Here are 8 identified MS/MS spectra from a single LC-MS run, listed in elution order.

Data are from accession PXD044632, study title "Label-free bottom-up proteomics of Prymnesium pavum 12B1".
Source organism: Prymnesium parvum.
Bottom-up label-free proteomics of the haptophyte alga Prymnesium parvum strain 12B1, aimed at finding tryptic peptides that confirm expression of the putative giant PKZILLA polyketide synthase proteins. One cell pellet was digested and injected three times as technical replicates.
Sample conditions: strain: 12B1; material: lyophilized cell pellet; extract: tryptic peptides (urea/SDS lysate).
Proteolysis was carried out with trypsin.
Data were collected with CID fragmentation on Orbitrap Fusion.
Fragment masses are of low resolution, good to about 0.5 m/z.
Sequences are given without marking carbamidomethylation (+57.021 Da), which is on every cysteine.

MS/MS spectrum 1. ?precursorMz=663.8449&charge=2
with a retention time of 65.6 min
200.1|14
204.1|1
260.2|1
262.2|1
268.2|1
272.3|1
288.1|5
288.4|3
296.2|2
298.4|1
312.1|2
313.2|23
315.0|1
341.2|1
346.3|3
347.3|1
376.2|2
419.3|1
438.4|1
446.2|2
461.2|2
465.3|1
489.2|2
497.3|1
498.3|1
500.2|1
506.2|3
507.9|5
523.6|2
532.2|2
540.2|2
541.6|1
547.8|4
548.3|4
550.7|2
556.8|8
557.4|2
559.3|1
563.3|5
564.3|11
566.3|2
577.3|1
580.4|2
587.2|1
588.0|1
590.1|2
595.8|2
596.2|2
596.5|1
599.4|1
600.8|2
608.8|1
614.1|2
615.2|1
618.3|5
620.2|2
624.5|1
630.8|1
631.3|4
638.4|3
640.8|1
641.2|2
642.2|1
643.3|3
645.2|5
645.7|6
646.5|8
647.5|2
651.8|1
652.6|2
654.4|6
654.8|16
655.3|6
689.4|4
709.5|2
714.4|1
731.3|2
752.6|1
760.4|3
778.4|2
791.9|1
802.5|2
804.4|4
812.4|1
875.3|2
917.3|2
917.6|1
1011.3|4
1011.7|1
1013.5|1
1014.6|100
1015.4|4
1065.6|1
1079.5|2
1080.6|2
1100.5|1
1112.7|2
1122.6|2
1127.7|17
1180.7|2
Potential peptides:
1. AQLPIDNEALDK (confident)
Mass error: -5.6 ppm | Taxon: Prymnesium parvum
Peak assignments: 1014.6 -> y9; 313.2 -> b3; 1127.7 -> y10; 654.8 -> prec-H2O²⁺; 200.1 -> b2; 564.3 -> y10²⁺; 507.9 -> y9²⁺; 689.4 -> y6; 804.4 -> y7; 1015.4 -> y9+i; 506.2 -> b5-NH3; 638.4 -> b6; 557.4 -> y5-H2O

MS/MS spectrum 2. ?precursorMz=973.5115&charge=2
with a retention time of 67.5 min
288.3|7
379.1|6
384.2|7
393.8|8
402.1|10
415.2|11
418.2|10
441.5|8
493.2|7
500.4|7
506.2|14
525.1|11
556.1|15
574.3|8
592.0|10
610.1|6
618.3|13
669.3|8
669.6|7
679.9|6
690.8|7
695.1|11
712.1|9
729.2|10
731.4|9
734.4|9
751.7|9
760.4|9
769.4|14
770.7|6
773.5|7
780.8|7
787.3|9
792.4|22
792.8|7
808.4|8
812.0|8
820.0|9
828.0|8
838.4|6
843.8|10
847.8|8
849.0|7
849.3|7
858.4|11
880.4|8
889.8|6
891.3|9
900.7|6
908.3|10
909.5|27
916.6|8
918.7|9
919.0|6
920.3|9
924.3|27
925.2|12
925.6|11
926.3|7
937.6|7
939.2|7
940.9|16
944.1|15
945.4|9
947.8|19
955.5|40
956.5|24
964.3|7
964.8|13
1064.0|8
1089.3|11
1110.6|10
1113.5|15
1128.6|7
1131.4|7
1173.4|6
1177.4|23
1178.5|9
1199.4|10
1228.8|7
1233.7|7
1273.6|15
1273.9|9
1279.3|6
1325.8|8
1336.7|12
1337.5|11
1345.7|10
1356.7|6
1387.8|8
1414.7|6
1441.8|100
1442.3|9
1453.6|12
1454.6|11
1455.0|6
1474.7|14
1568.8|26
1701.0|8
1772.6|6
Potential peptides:
1. YRDVSIGSGELPAQGAVVK (probable)
Mass error: -9.5 ppm | Taxon: Prymnesium parvum
Peak assignments: 1177.4 -> b11; 769.4 -> y8; 506.2 -> a4 or y10²⁺; 964.8 -> prec-H2O²⁺; 418.2 -> b3-NH3; 1345.7 -> b13; 734.4 -> b6; 1178.5 -> b11+i; 1325.8 -> y14; 1701.0 -> b17; 773.5 -> b7-H2O

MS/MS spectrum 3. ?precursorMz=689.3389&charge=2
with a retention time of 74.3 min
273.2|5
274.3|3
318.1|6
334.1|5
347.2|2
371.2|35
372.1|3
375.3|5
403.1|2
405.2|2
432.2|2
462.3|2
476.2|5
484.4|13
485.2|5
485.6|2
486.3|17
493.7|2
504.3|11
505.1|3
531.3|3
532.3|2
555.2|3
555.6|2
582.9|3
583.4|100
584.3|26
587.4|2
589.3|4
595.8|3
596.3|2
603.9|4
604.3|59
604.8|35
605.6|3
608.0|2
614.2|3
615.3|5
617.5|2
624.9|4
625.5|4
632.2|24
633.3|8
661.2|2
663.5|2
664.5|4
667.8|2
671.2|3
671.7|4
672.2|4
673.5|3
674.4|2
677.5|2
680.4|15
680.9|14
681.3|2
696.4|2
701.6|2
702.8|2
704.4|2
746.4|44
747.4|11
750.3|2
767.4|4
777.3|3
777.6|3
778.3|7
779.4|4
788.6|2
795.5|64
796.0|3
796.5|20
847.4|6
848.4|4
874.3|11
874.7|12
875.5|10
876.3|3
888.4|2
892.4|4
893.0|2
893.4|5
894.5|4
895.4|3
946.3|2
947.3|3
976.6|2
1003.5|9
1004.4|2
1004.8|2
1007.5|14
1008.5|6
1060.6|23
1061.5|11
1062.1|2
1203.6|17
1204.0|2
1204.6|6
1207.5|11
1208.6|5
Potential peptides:
1. AVFGEQYPDPVR (confident)
Mass error: -6.7 ppm | Taxon: Prymnesium parvum
Peak assignments: 583.4 -> y5; 795.5 -> b7; 604.3 -> y10²⁺; 746.4 -> y6; 371.2 -> y3; 584.3 -> y5+i; 632.2 -> b6; 1060.6 -> y9; 486.3 -> y4 or b5-H2O; 1203.6 -> b11; 680.4 -> prec-H2O²⁺; 1007.5 -> b9; 874.7 -> y7; 747.4 -> y6+i; 1061.5 -> y9+i; 1207.5 -> y10; 504.3 -> b5; 1003.5 -> y8; 633.3 -> b6+i; 778.3 -> b7-NH3; 318.1 -> b3; 1008.5 -> b9+i; 615.3 -> b6-NH3; 1208.6 -> y10+i; 375.3 -> b4; 476.2 -> a5; 892.4 -> b8; 779.4 -> b7-NH3+i; 505.1 -> b5+i; 372.1 -> y3+i; 1004.4 -> y8+i; 347.2 -> a4

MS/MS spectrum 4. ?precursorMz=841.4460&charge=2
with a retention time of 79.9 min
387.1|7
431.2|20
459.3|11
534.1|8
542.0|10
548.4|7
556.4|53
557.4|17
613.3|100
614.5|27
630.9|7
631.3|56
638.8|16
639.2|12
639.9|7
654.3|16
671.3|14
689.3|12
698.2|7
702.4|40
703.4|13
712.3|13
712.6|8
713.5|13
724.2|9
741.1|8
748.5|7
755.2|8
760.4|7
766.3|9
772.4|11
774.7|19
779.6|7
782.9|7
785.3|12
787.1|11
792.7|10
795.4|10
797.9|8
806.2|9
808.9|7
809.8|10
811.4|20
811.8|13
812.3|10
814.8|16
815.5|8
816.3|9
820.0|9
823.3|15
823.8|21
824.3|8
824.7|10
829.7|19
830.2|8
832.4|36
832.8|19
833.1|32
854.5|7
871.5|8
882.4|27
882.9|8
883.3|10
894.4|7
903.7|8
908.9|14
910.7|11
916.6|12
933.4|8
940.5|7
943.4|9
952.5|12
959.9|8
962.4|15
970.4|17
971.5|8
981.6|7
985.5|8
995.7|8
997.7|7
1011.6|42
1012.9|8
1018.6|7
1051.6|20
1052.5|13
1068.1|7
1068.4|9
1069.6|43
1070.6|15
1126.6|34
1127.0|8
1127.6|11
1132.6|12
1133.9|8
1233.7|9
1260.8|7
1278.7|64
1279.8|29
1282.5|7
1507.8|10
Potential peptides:
1. SAMNPGLTVVVGPPGTGK (confident)
Mass error: -5.6 ppm | Taxon: Prymnesium parvum
Peak assignments: 613.3 -> y7; 1278.7 -> y14; 556.4 -> y6; 1069.6 -> b11; 1011.6 -> y11; 832.4 -> prec-H2O²⁺; 1126.6 -> b12; 1279.8 -> y14+i; 811.4 -> y9; 1051.6 -> b11-H2O; 970.4 -> b10; 557.4 -> y6+i; 654.3 -> b7-NH3; 1070.6 -> b11+i; 671.3 -> b7; 712.3 -> y8; 952.5 -> b10-H2O; 772.4 -> b8; 459.3 -> y5; 1507.8 -> a17; 971.5 -> b10+i; 797.9 -> y17²⁺; 871.5 -> b9; 387.1 -> b4-NH3; 854.5 -> b9-NH3; 1260.8 -> y14-H2O; 630.9 -> y14-H2O²⁺

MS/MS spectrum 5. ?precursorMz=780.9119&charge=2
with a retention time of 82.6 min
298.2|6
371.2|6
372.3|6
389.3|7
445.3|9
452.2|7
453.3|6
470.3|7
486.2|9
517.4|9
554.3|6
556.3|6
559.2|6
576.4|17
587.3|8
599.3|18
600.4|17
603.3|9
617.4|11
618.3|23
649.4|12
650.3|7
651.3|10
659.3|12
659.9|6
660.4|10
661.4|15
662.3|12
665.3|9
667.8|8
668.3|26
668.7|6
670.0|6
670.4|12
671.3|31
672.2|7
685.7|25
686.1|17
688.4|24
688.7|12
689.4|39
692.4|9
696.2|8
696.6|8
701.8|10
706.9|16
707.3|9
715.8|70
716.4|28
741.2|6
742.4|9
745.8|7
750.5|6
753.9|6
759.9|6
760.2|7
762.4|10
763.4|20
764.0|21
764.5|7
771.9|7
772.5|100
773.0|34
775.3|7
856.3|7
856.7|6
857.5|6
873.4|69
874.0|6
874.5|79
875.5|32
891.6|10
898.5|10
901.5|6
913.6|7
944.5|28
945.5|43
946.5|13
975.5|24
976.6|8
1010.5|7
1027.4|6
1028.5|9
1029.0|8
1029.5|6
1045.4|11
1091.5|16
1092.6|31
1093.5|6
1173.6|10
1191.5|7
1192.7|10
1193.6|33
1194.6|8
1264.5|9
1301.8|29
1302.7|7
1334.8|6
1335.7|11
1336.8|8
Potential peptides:
1. LIAATFAPDGSKQEL (confident)
Mass error: -6.6 ppm | Taxon: Prymnesium parvum
Peak assignments: 873.4 -> y8; 944.5 -> y9; 688.4 -> b7; 599.3 -> b6-H2O; 1091.5 -> y10; 661.4 -> y6; 670.4 -> b7-H2O; 617.4 -> b6; 1192.7 -> y11; 517.4 -> y4; 667.8 -> y13²⁺; 587.3 -> y5-NH3; 389.3 -> y3; 452.2 -> b5-H2O; 470.3 -> b5; 771.9 -> prec-H2O²⁺; 1334.8 -> y13; 371.2 -> y3-H2O; 298.2 -> b3

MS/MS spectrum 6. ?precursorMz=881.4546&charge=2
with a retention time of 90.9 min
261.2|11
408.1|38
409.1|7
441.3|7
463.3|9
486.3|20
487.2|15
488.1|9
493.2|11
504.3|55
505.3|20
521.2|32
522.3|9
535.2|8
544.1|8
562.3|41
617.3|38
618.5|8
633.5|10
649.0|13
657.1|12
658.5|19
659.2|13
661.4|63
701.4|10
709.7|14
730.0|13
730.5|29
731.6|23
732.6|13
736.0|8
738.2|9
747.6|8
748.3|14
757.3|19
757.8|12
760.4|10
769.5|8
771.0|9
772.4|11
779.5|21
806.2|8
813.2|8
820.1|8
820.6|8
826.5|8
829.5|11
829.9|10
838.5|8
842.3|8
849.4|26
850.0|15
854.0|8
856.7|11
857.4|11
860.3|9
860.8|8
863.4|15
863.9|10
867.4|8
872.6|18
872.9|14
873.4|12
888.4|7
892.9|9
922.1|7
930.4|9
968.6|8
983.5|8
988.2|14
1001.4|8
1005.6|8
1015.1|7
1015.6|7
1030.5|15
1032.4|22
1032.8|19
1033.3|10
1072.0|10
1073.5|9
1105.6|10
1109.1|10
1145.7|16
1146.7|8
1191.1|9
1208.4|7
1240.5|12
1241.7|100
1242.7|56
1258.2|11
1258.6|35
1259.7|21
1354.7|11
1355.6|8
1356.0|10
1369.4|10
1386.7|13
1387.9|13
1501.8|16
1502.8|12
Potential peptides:
1. LM[Oxidation]M[Oxidation]LPSDIVLIQDNK (confident)
Mass error: -6.0 ppm | Taxon: Prymnesium parvum
Peak assignments: 1241.7 -> y11; 1242.7 -> y11+i; 504.3 -> y4; 617.3 -> y5; 408.1 -> b3; 1258.6 -> b11; 521.2 -> b4; 730.5 -> y6; 1032.4 -> b9; 1259.7 -> b11+i; 505.3 -> y4+i; 872.6 -> prec-H2O²⁺; 1501.8 -> y13 or b13; 1145.7 -> b10; 1386.7 -> b12; 261.2 -> y2 or b2; 1354.7 -> y12; 829.5 -> y7; 493.2 -> a4; 522.3 -> b4+i; 1355.6 -> y12+i; 1146.7 -> b10+i; 618.5 -> y5+i; 409.1 -> b3+i; 1015.6 -> b9-NH3

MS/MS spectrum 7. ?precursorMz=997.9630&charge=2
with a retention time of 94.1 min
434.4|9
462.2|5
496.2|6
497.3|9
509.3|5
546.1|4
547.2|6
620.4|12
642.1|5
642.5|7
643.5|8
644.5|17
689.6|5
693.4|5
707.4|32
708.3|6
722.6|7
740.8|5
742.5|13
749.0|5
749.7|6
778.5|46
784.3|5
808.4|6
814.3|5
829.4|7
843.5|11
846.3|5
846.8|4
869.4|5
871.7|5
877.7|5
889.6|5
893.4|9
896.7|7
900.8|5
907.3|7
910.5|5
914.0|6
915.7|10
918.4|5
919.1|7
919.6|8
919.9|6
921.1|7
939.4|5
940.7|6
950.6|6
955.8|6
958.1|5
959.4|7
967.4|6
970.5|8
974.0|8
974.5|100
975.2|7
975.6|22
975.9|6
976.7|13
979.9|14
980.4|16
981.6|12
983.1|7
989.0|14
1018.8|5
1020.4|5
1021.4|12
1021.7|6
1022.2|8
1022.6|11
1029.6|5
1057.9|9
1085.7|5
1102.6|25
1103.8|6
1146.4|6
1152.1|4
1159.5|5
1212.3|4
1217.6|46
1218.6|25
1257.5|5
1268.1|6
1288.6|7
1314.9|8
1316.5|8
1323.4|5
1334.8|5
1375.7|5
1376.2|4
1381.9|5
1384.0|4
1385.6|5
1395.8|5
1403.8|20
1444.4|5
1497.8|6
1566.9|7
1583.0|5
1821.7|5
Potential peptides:
1. LDAEYWDQPVASSVMQR (confident)
Mass error: -4.5 ppm | Taxon: Prymnesium parvum
Peak assignments: 974.5 -> y9; 1217.6 -> y11; 778.5 -> y7; 707.4 -> y6; 1102.6 -> y10; 1218.6 -> y11+i; 1403.8 -> y12; 989.0 -> prec-H2O²⁺; 620.4 -> y5; 1021.4 -> b8; 893.4 -> b7; 434.4 -> y3; 1288.6 -> b11; 1103.8 -> y10+i; 708.3 -> y6+i; 1385.6 -> y12-H2O; 1375.7 -> b12

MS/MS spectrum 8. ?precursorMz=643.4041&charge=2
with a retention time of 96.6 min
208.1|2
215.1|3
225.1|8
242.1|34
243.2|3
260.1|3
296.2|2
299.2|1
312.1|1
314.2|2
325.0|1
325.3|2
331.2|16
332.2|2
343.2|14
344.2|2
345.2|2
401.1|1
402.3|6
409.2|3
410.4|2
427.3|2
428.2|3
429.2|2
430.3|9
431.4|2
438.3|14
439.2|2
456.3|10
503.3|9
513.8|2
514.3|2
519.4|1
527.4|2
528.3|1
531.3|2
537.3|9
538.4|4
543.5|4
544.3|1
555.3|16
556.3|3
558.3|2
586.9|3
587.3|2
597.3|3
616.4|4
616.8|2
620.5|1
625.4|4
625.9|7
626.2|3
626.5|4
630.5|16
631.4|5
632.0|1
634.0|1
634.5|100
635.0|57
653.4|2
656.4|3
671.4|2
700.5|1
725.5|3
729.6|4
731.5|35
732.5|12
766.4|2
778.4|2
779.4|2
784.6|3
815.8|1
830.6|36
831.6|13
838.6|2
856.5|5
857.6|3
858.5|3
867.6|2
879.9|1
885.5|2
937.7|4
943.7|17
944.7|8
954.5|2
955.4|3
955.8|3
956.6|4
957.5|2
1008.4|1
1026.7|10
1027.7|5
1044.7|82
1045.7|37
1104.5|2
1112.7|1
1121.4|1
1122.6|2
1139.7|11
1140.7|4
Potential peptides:
1. LQTLVTSLVAIK (confident)
Mass error: -6.2 ppm | Taxon: Prymnesium parvum
Peak assignments: 634.5 -> prec-H2O²⁺; 1044.7 -> y10; 1045.7 -> y10+i; 830.6 -> y8; 731.5 -> y7; 242.1 -> b2; 943.7 -> y9; 630.5 -> y6; 331.2 -> y3; 555.3 -> b5; 438.3 -> b4-H2O; 343.2 -> b3; 831.6 -> y8+i; 732.5 -> y7+i; 1139.7 -> b11; 456.3 -> b4; 1026.7 -> b10; 430.3 -> y4; 537.3 -> b5-H2O; 944.7 -> y9+i; 225.1 -> b2-NH3; 631.4 -> y6+i; 856.5 -> b8; 1140.7 -> b11+i; 543.5 -> y5; 937.7 -> b9-H2O; 656.4 -> b6; 260.1 -> y2; 725.5 -> b7-H2O; 556.3 -> b5+i; 586.9 -> y11²⁺; 439.2 -> b4-H2O+i; 314.2 -> y3-NH3; 527.4 -> a5; 431.4 -> y4+i; 544.3 -> y5+i